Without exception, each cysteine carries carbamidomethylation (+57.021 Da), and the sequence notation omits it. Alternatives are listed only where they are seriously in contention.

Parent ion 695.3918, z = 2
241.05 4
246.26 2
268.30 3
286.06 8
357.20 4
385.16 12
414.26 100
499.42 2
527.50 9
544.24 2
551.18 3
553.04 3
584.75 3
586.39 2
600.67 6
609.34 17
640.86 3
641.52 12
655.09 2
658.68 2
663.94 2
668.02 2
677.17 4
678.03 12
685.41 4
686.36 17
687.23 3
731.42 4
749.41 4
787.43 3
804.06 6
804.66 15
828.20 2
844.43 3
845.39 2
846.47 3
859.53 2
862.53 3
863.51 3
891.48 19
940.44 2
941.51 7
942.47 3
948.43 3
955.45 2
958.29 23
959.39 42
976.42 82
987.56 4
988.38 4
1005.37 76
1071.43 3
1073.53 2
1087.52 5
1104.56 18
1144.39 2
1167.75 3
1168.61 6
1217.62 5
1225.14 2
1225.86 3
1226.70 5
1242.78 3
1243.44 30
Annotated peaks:
- y2 +VK, 246.26
- y4 +PA, 414.26
- y5 +I, 527.50
- y6 +N, 641.52
- y7 +Y, 804.66
- y8 +S, 891.48
- y9 +N, 1005.37
- y10 +V, 1104.56
- y11 +L, 1217.62
- y11²⁺, 609.34
- b3 +TAL, 286.06
- b4 +V, 385.16
- b6 +NS, 586.39
- b7 +Y, 749.41
- b8 +N, 863.51
- b9 +I, 976.42
- b10 +P, 1073.53
- b11 +A, 1144.39
- b12 +V, 1243.44
- y7-NH3, 787.43
- y9-H2O, 987.56
- y10-NH3, 1087.52
- b7-H2O, 731.42
- b8-NH3, 846.47
- b9-H2O, 958.29
- b9-NH3, 959.39
- b12-NH3, 1226.70
- a4, 357.20
- a9, 948.43
- precursor-H2O²⁺, 686.36
Top candidate: TALVNSYNIPAVK [firm, 99%]
Calculated monoisotopic mass: 1388.7664 Da | Mass error: +1.9 ppm | Share of listed intensity explained: 82% | Taxon: Acetobacterium wieringae | Precursor neutral mass: 1388.769 Da

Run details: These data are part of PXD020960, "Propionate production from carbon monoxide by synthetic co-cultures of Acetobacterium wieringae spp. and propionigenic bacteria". Species listed for the study: Acetobacterium wieringae and Anaerotignum neopropionicum DSM 3847. Sample details: strain: Acetobacterium wieringae strain JM + Anaerotignum neopropionicum DSM 3847; material: cell pellet; treatment: carbon monoxide with 20 mM acetate; medium: basal medium with 1 mM formate, 0.1 g/L yeast extract, 20 mM acetate, CO/N2/CO2 (50:30:20) headspace; time: day 4; extract: SDS lysate, in-gel trypsin digest; fraction: gel slice 1. Cleaved with trypsin. MS/MS on LTQ Orbitrap, fragmentation by CID. Expect fragment mass errors of up to 0.5 m/z.